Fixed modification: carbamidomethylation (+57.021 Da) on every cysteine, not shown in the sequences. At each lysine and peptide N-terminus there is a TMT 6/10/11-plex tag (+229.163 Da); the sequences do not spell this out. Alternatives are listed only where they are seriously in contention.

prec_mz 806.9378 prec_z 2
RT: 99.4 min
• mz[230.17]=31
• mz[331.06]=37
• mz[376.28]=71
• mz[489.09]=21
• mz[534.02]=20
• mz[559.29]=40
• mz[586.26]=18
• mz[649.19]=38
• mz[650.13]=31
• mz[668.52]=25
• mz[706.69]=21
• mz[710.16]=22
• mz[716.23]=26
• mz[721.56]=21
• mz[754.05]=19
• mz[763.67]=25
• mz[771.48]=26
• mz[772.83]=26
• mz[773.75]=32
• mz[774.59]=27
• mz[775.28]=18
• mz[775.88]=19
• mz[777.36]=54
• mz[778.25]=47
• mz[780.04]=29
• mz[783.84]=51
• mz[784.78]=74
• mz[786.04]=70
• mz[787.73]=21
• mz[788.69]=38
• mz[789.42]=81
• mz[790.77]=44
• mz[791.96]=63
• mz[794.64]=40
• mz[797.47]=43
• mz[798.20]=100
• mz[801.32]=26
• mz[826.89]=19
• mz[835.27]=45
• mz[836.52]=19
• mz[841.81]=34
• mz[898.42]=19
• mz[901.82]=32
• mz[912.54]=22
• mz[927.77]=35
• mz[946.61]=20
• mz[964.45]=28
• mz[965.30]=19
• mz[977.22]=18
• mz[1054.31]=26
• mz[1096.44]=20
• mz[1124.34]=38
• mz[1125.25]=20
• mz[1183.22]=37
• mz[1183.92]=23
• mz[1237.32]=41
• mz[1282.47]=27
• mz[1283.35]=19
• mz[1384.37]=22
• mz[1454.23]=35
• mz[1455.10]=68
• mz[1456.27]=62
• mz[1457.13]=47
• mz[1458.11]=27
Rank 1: TVEFEECIK - very strong
Mods: only the fixed ones | Theoretical neutral mass: 1611.8584 Da | Mass error: +1.6 ppm | Share of listed intensity explained: 25% | Cleavages seen: 6 of 8 | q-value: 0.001 | Protein: Arf-GAP with coiled-coil, ANK repeat and PH domain-containing protein (Acap3, Q6NXL5) | Taxon: Mus musculus | Observed mass: 1611.861 Da | Residues whose order the peaks leave open: V2-E3, F4-E5
Peak labels:
y1	376.28
y4	778.25
b5	835.27
parent-H2O++	797.47
b8	1237.32
b3	559.29
y3	649.19
b7	1124.34
b1	331.06
b6	964.45
y8	1282.47
y6	1054.31
y2	489.09
b7 iso1	1125.25
b6 iso1	965.30
y8 iso1	1283.35

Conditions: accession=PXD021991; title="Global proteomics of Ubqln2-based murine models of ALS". Species in the dataset: Homo sapiens and Mus musculus. The sample: material: hippocampus; tmt channels: Ubqln2 knockout and wild type littermates mixed; method: TMT10-plex SPS-MS3, Orbitrap Fusion; fraction: 12. The peptides result from digestion with trypsin. Note that fragmentation was by CID. Expect fragment mass errors of up to 0.5 m/z.